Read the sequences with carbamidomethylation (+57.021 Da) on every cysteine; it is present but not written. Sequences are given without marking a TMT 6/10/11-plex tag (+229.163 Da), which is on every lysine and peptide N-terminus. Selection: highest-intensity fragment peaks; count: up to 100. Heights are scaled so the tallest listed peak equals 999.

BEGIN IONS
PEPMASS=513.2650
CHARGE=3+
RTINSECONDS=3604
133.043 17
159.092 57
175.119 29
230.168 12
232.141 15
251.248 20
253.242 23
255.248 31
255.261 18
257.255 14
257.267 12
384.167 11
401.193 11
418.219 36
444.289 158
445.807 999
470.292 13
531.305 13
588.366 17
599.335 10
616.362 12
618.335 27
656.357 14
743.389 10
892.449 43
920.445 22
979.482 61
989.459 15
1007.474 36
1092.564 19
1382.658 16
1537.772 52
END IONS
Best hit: RTEGSCSIWGR, probability 99%
Precursor mass error: +4.0 ppm
Marked peaks: imm. C(cam) at 133.04 | imm. W at 159.09 | y1 at 175.12 | cleaved tag at 230.17 | y2 at 232.14 | y3-NH3 at 401.19 | y3 at 418.22 | b2-NH3 at 470.29 | y4 at 531.31 | a3 at 588.37 | b3-NH3 at 599.34 | b3 at 616.36 | y5 at 618.34 | b4-NH3 at 656.36 | b5-NH3 at 743.39 | a6 at 892.45 | b6 at 920.45 | a7 at 979.48 | b7-H2O at 989.46 | b7 at 1007.47 | precursor at 1537.77

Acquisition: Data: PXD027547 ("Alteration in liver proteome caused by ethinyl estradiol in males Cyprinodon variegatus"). Sample origin: Cyprinodon variegatus. The sample: run type: fraction series; material: liver; sex: male; TMT mix: 5 ethinyl estradiol 100 ng/L pools and 5 solvent control (DMSO) pools; time: 7 days exposure. Protein digestion was performed with trypsin. These spectra were measured on LTQ Orbitrap Elite.